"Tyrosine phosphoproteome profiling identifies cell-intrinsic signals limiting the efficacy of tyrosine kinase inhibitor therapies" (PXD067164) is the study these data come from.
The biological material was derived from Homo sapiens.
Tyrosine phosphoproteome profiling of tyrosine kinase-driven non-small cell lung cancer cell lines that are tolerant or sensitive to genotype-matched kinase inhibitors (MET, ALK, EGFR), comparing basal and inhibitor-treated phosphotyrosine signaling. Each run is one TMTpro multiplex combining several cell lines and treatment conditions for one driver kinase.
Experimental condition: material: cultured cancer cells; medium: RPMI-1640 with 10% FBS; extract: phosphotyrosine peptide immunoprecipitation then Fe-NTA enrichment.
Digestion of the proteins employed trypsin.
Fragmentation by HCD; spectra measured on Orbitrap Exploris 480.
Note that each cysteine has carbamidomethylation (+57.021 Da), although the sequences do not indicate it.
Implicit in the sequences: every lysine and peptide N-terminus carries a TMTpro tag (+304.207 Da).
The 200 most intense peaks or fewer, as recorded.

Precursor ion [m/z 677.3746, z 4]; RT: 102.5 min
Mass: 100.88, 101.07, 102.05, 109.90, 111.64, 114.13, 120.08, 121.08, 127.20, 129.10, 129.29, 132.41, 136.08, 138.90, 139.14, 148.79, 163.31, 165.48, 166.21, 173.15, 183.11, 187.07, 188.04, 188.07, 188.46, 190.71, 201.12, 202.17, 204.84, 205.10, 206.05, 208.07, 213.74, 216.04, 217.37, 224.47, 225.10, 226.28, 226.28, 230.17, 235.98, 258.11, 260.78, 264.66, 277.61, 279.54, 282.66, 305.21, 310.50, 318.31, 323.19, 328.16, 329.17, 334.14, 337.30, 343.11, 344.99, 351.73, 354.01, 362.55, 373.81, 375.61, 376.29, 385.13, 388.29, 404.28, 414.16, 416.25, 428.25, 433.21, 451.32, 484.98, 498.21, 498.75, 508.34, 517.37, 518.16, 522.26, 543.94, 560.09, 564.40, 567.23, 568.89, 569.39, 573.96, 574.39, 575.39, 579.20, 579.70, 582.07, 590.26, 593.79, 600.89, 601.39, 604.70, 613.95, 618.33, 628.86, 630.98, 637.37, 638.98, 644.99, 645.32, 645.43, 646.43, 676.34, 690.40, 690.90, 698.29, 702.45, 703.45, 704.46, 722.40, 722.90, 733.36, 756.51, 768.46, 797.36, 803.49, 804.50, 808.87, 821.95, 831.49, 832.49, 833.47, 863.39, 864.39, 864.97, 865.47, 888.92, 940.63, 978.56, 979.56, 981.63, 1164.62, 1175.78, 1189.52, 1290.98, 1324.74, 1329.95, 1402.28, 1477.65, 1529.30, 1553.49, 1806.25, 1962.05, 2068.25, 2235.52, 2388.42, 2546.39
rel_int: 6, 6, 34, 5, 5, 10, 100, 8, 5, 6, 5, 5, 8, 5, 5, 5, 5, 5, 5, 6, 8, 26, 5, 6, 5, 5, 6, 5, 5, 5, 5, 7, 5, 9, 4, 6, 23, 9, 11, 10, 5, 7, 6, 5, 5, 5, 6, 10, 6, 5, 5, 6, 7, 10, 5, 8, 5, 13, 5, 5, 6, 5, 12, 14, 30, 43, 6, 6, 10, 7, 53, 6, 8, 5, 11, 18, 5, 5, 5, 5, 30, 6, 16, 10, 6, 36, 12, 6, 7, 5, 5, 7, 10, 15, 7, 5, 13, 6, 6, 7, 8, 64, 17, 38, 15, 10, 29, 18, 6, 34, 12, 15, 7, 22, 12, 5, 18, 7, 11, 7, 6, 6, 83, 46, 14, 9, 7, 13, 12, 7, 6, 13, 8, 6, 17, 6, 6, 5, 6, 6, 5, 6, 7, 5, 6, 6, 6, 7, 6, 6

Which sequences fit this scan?
- VIGAGEFGEVY[Phospho]KGM[Oxidation]LK	high

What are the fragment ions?
  451.32 y1 +K
  564.40 y2 +L
  768.46 y4 +GM[Oxidation]
  600.89 y5++ +K
  722.40 y6++ +Y[Phospho]
  864.97 y9++ +GEV
  404.28 b1 +V
  517.37 b2 +I
  574.39 b3 +G
  645.43 b4 +A
  702.45 b5 +G
  831.49 b6 +E
  978.56 b7 +F
  1164.62 b9 +GE
  704.46 y4-CH4SO
  568.89 y5-CH4SO++
  690.40 y6-CH4SO++
  376.29 a1
  803.49 a6
  258.11 internal AGE
  334.14 internal GEF
  433.21 internal FGEV
  637.37 internal KGM[Oxidation]
  733.36 internal Y[Phospho]KG
  102.05 E immonium
  120.08 F immonium
  136.08 Y immonium
  216.04 Y(ph) immonium
  305.21 tag ion
  121.08 F immonium isotope
  569.39 y5-CH4SO++ isotope
  575.39 b3 isotope
  646.43 b4 isotope
  690.90 y6-CH4SO++ isotope
  703.45 b5 isotope
  804.50 a6 isotope
  832.49 b6 isotope
  865.47 y9++ isotope
  979.56 b7 isotope

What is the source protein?
Ephrin type-A receptor 2 (EPHA2, P29317), residues 618 to 633.

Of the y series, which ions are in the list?
y1, y2, y4, y5, y6 and y9.

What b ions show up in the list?
b1, b2, b3, b4, b5, b6, b7 and b9.